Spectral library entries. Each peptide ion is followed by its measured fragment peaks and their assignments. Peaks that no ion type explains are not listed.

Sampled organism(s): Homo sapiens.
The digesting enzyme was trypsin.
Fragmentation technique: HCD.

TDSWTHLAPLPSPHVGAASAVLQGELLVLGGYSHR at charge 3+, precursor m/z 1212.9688
175.119,"12" "y1"
235.120,"9" "int. PH"
399.210,"9" "y3"
619.295,"16" "y5"
676.316,"63" "y6"
700.303,"12" "a6"
710.293,"20" "b6-H2O"
728.301,"27" "b6"
770.878,"19" "b14²⁺"
789.399,"58" "y7"
813.390,"10" "a7"
820.410,"9" "b15²⁺"
823.372,"11" "b7-H2O"
841.384,"75" "b7"
884.441,"23" "b17²⁺"
888.469,"43" "y8"
894.411,"13" "b8-H2O"
912.420,"100" "b8"
919.959,"17" "b18²⁺"
954.465,"10" "b19-H2O²⁺"
963.483,"10" "b19²⁺"
989.991,"19" "b20-H2O²⁺"
999.004,"18" "b20²⁺"
1001.555,"37" "y9"
1048.533,"42" "b21²⁺"
1105.071,"22" "b22²⁺"
1114.639,"21" "y10"
1122.568,"23" "b10"
1166.142,"15" "y23²⁺"
1169.103,"29" "b23²⁺"
1207.300,"16" "prec-NH3³⁺"
1243.674,"9" "y11"
1258.184,"34" "y25²⁺"
1262.151,"17" "b25²⁺"
1288.630,"9" "b12-H2O"
1300.698,"63" "y12"
1318.681,"24" "b26²⁺"
1363.249,"82" "y27²⁺"
1375.199,"11" "b27²⁺"
1398.763,"52" "y28²⁺"
1411.730,"12" "y13-NH3"
1416.248,"10" "b28-NH3²⁺"
1424.755,"14" "b28²⁺"
1428.756,"39" "y13"
1455.303,"15" "y29²⁺"
1541.842,"40" "y14"
1640.933,"17" "y15"
1798.987,"8" "y17"
1799.994,"10" "y17 13C"
1998.074,"11" "y20"
Assignment confidence: secure

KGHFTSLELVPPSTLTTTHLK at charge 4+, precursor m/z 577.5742
185.093,"19" "int. PS"
187.145,"13" "int. TL-CO"
195.088,"13" "int. GH"
195.114,"15" "int. PP"
197.129,"15" "int. VP"
201.124,"12" "int. SL"
215.139,"16" "int. TL"
223.157,"12" "int. HL-CO"
243.135,"20" "int. LE"
251.151,"23" "int. HL"
260.197,"24" "y2"
264.136,"20" "int. PPS-H2O"
282.146,"18" "int. PPS"
285.136,"20" "int. HF"
323.182,"16" "b3"
377.210,"10" "b7-H2O²⁺"
383.194,"20" "int. PPST"
386.215,"11" "b7²⁺"
397.257,"26" "y3"
441.209,"15" "int. TTTH"
450.732,"29" "b8²⁺"
498.310,"22" "y4"
507.277,"23" "b9²⁺"
549.815,"24" "y10²⁺"
589.330,"21" "y11-H2O²⁺"
598.341,"83" "y11²⁺"
640.329,"15" "b6-H2O"
658.332,"21" "b6"
700.403,"67" "y6"
743.419,"15" "a7"
771.419,"26" "b7"
813.480,"14" "y7"
882.456,"15" "b8-H2O"
900.458,"100" "b8"
914.529,"19" "y8"
995.539,"14" "b9-H2O"
1001.574,"34" "y9"
1013.546,"76" "b9"
1098.620,"44" "y10"
1112.618,"43" "b10"
Assignment confidence: secure

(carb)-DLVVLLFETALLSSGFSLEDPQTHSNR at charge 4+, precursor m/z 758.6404
120.081,"34" "immonium F"
159.040,"4" "b1"
171.149,"4" "int. VV-CO"
175.119,"5" "y1"
185.165,"15" "int. LV-CO"
199.144,"7" "int. VV"
199.181,"11" "int. LL-CO"
201.123,"8" "int. LS"
213.160,"20" "int. LV"
227.176,"10" "int. LL"
233.165,"9" "int. LF-CO"
244.129,"7" "a2"
249.123,"7" "int. FE-CO"
261.160,"8" "int. LF"
272.124,"100" "b2"
277.119,"11" "int. FE"
286.176,"8" "int. TAL"
288.155,"5" "int. LSS"
289.162,"5" "y2"
292.129,"5" "int. SGF"
312.228,"7" "int. LVV"
326.244,"8" "int. VLL"
343.198,"11" "a3"
371.193,"91" "b3"
376.194,"13" "y3"
378.166,"4" "int. FET"
390.203,"6" "int. LFE"
420.210,"14" "y7²⁺"
470.261,"55" "b4"
477.723,"5" "y8²⁺"
513.253,"13" "y4"
583.346,"30" "b5"
598.786,"7" "y10²⁺"
614.301,"11" "y5"
642.303,"13" "y11²⁺"
696.430,"14" "b6"
715.837,"8" "y12²⁺"
744.346,"22" "y13²⁺"
787.864,"26" "y14²⁺"
822.378,"9" "y7-NH3"
831.379,"57" "y15²⁺"
839.412,"68" "y7"
843.497,"4" "b7"
887.922,"37" "y16²⁺"
944.464,"18" "y17²⁺"
954.440,"19" "y8"
979.982,"12" "y18²⁺"
1030.505,"14" "y19²⁺"
1083.482,"19" "y9"
1095.027,"9" "y20²⁺"
1168.563,"10" "y21²⁺"
1196.564,"7" "y10"
1225.105,"5" "y22²⁺"
1283.600,"13" "y11"
1661.757,"5" "y15"
Assignment confidence: secure

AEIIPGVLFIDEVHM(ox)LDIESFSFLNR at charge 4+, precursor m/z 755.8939
102.055,"16" "immonium E"
110.072,"12" "immonium H"
120.081,"76" "immonium F"
127.087,"6" "int. PG-CO"
155.082,"51" "int. PG"
173.092,"33" "a2"
175.119,"15" "y1"
201.087,"100" "b2"
207.113,"20" "int. SF-CO"
215.140,"4" "int. EI-CO"
233.165,"8" "int. LF-CO"
235.108,"11" "int. SF"
243.134,"5" "int. EI"
254.150,"55" "int. PGV"
261.160,"7" "int. LF"
272.135,"9" "y2-NH3"
286.176,"15" "a3"
289.162,"14" "y2"
314.171,"95" "b3"
367.234,"21" "int. IPGV"
385.219,"5" "y3-NH3"
399.261,"9" "a4"
402.246,"25" "y3"
427.256,"10" "b4"
513.213,"7" "int. EVHM(ox)"
514.303,"18" "int. PGVLF"
549.315,"33" "y4"
627.388,"7" "int. PGVLFI"
636.347,"73" "y5"
680.398,"10" "b7"
783.415,"25" "y6"
812.894,"5" "y13²⁺"
870.447,"44" "y7"
981.479,"4" "y8-H2O"
999.490,"21" "y8"
1112.575,"11" "y9"
1114.544,"5" "y18²⁺"
1227.601,"11" "y10"
1340.687,"9" "y11"
1423.725,"7" "b25²⁺"
Assignment confidence: secure

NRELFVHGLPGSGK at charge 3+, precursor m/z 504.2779
110.072,"100" "immonium H"
120.081,"43" "immonium F"
129.102,"54" "y1-H2O"
130.086,"24" "y1-NH3"
147.113,"30" "y1"
155.082,"9" "int. PG"
186.123,"8" "y2-H2O"
187.108,"5" "y2-NH3"
195.088,"8" "int. HG"
204.135,"17" "y2"
242.114,"5" "int. PGS"
291.166,"10" "y3"
299.135,"6" "int. PGSG"
308.171,"5" "int. HGL"
348.188,"6" "y4"
376.706,"5" "y8²⁺"
400.193,"5" "b3"
427.230,"9" "y5-H2O"
445.241,"57" "y5"
477.249,"9" "b8²⁺"
513.278,"11" "b4"
558.324,"5" "y6"
615.345,"21" "y7"
632.352,"9" "a5"
660.348,"36" "b5"
731.421,"28" "a6"
752.406,"11" "y8"
759.416,"52" "b6"
936.474,"6" "b8-NH3"
1038.585,"4" "a9"
1066.577,"6" "b9"
Assignment confidence: secure